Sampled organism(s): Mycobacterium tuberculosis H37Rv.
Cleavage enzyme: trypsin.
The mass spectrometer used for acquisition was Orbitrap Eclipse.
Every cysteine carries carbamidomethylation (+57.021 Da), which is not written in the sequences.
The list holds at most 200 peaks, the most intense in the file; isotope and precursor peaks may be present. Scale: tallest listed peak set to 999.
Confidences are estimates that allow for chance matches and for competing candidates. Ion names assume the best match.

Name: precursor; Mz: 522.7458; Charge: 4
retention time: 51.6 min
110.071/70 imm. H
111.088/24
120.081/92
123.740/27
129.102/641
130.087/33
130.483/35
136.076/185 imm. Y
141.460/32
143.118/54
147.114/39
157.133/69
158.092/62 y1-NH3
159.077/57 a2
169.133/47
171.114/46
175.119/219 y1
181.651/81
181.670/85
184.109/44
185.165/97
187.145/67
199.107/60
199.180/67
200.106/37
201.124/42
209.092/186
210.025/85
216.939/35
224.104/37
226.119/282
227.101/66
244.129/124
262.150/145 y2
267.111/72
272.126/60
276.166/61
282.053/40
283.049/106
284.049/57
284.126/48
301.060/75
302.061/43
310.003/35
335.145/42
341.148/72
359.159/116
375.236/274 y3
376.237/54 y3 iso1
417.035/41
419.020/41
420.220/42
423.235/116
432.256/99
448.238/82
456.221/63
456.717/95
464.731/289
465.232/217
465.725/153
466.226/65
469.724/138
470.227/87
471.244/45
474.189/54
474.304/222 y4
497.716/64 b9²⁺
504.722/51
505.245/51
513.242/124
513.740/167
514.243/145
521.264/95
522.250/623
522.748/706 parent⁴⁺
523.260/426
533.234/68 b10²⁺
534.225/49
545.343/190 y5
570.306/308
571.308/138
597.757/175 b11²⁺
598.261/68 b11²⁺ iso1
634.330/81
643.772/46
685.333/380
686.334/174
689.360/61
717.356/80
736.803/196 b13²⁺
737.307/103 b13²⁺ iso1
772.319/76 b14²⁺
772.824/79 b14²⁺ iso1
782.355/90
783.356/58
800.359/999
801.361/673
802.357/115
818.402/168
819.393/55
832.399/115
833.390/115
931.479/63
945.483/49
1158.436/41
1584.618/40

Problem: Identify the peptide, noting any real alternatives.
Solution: GEKPNTHDDAEYDAAVLSR, probability 99%

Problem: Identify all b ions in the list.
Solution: b9, b10, b11, b13 and b14.

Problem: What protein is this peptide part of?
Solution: Conserved protein (Rv1126c, O06578), residues 102 to 120.

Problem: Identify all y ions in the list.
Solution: y1, y2, y3, y4 and y5.

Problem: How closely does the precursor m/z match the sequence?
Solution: Theoretical m/z 522.7462; mass error -0.7 ppm.